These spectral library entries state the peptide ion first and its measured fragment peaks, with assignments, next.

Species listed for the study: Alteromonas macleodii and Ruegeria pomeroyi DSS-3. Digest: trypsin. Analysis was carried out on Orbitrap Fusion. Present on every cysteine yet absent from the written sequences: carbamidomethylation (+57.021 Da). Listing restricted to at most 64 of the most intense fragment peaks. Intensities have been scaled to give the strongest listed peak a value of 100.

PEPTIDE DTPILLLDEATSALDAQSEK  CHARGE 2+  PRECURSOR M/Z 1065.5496
171.113|12.0% = int TP-CO,175.119|16.8%,183.149|75.3% = int PI-CO,199.107|10.1% = int TP,199.180|12.5% = int IL-CO,211.144|88.3% = int PI,217.081|17.8% = b2,226.118|22.1%,227.102|13.7%,227.175|16.8% = int IL,
240.134|10.4%,258.145|13.8% = y2-H2O,286.140|15.3% = a3,296.124|45.3% = b3-H2O,297.155|14.4%,314.134|38.5% = b3,324.228|88.2% = int PIL,331.141|19.3%,363.186|46.8% = y3,393.249|13.7%,
399.223|31.7% = a4,409.209|14.6% = b4-H2O,409.316|17.2%,427.219|70.0% = b4,437.312|34.4% = int PILL,439.255|12.7%,473.236|10.8% = y4-H2O,474.221|15.8% = y4-NH3,491.246|23.9% = y4,506.334|12.2%,
512.309|13.0% = a5,522.293|32.7% = b5-H2O,540.302|76.6% = b5,550.395|11.7% = int PILLL,552.341|12.7%,562.282|77.3% = y5,608.367|10.7%,635.375|40.6% = b6-H2O,653.387|49.0% = b6,665.424|16.8% = int PILLLD,
670.314|11.0%,677.307|55.3% = y6,748.458|12.0% = b7-H2O,753.340|11.7%,766.471|17.4% = b7,790.394|37.8% = y7,861.430|39.2% = y8,948.459|53.1% = y9,1010.532|10.4% = b9,1049.506|65.4% = y10,
1084.587|28.5%,1085.582|35.2%,1120.542|45.5% = y11,1201.620|12.4%,1231.587|14.7% = y12-H2O,1249.587|38.8% = y12,1346.614|13.0% = y13-H2O,1364.616|100.0% = y13,1459.684|13.5% = y14-H2O,1477.696|80.3% = y14,
1478.698|80.8% = y14 iso1,1572.788|10.6% = y15-H2O,1590.783|54.7% = y15,1703.854|26.4% = y16
Conf.: very likely

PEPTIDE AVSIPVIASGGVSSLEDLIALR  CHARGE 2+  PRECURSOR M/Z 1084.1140
155.081|9.6%,159.076|12.3%,169.097|5.9%,169.133|30.6% = int PV-CO,171.112|32.5% = b2,173.128|12.3% = int SI-CO,175.119|32.1% = y1,197.128|48.6% = int PV,201.123|5.1% = int SI,204.133|10.6%,
211.143|5.5% = int IP,216.097|22.2%,240.133|63.7% = b3-H2O,242.150|5.2%,258.144|45.3% = b3,268.164|10.9%,286.119|5.0%,288.203|5.8% = y2,301.186|25.0%,310.211|24.8% = int IPV,
311.169|15.6%,325.222|15.7%,329.181|38.9%,343.233|5.7%,353.216|22.0% = b4-H2O,353.254|4.9%,359.238|18.5% = y3,367.232|4.9%,381.248|22.2% = int PVIA,383.228|9.6%,
388.253|9.4%,400.257|5.1%,410.240|19.8%,428.249|31.1%,450.270|5.8% = b5-H2O,468.282|5.6% = b5,527.317|5.5%,563.355|6.0%,585.405|28.1% = y5,630.380|11.3%,
681.389|5.3%,700.429|4.9% = y6,800.487|4.9%,986.557|22.0%,1029.594|12.5% = y9,1070.022|5.3%,1099.615|10.6%,1116.619|43.1% = y10,1200.668|11.2%,1272.714|15.1% = y12,
1329.732|39.9% = y13,1330.755|20.8%,1368.776|40.1%,1369.755|10.0%,1416.764|58.7% = y14,1455.805|27.4%,1487.803|68.3% = y15,1560.771|11.5%,1570.838|27.8%,1600.888|28.4% = y16,
1641.864|34.6%,1740.914|24.1%,1797.007|100.0% = y18,1839.990|10.8%
Conf.: very likely

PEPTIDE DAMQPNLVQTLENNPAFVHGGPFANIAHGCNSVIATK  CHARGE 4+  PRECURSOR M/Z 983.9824
159.076|13.2% = a2,187.071|35.5% = b2,212.103|80.9% = int GGP,228.134|15.5%,248.160|20.5% = y2,260.106|51.3%,273.090|27.4%,318.111|51.0% = b3,319.197|23.6% = y3,323.134|17.5%,
325.187|100.0% = int PNL,335.138|25.2%,347.204|8.9%,379.234|9.8%,396.261|15.2%,408.225|14.4%,424.255|36.2% = int PNLV,432.281|17.3% = y4,436.219|14.6%,446.170|18.9% = b4,
535.288|10.5%,543.771|12.2% = y10^2,552.312|17.3% = int PNLVQ,770.349|10.6% = b7,775.447|20.2%,846.484|15.1%,847.488|15.9%,869.424|10.3% = b8,872.944|11.9%,873.191|11.8%,
907.451|14.6% = y18^2,908.453|20.8%,949.474|29.3% = y9,961.510|14.2%,962.511|16.2%,975.983|31.0% = y19^2,979.483|8.8% = y28^3,1016.501|15.8% = y20-H2O^2,1022.175|8.9% = y29^3,1025.510|11.4% = y20^2,
1086.536|23.7% = y10,1099.054|12.4% = y21^2,1147.590|15.2%,1148.591|19.8%,1157.575|25.8% = y11,1157.892|12.2%,1158.249|11.0%,1163.258|13.9% = y33^3,1164.564|14.3%,1183.102|31.6% = y23^2,
1234.620|31.9%,1235.622|45.1%,1240.123|10.7% = y24^2,1297.139|10.4% = y25^2,1361.663|17.0% = y26^2,1418.714|16.1%,1420.703|14.2%,1421.705|26.6%,1468.724|14.7% = y28^2,1524.261|16.4%,
1524.735|20.6%,1533.257|13.8%,1582.784|11.9%,1813.903|10.7% = y18
Conf.: near certain

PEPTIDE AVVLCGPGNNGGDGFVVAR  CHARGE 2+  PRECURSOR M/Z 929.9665
152.056|23.1%,157.133|11.0%,169.097|10.6%,171.113|64.4% = b2,175.119|49.6% = y1,192.077|12.8%,200.103|12.5%,201.086|11.7%,216.087|12.9%,225.159|23.7%,
228.134|10.3%,232.081|10.6%,232.141|10.6%,240.133|15.6%,246.155|32.1% = y2,270.181|100.0% = b3,299.138|19.1%,327.133|11.3%,331.143|14.8% = int LCG,345.224|35.0% = y3,
383.265|19.4% = b4,444.292|13.7% = y4,456.242|10.7%,472.288|33.8%,544.297|32.5%,549.760|24.5%,561.301|12.8%,599.299|12.2%,630.310|22.9% = y13^2,648.382|55.9% = y6,
658.815|14.0% = y14^2,659.324|15.9%,747.361|22.6%,820.430|11.9% = y8,861.405|12.4%,862.399|12.6%,877.453|36.1% = y9,932.441|10.9%,933.448|13.5%,969.473|12.6%,
991.502|27.3% = y10,1019.473|34.9%,1058.523|15.9%,1059.528|33.8%,1098.512|42.6%,1105.540|11.3% = y11,1162.557|12.0% = y12,1197.587|11.7%,1198.591|14.4%,1242.599|10.2%,
1259.612|70.1% = y13,1268.618|14.5%,1272.617|10.5%,1290.631|30.4%,1291.627|32.8%,1299.602|12.9% = y14-NH3,1316.633|88.8% = y14,1368.681|12.0%,1374.708|10.2%,1459.627|10.6% = y15-NH3,
1476.668|44.7% = y15,1479.716|14.0%,1589.741|15.9% = y16,1590.769|20.9%
Conf.: near certain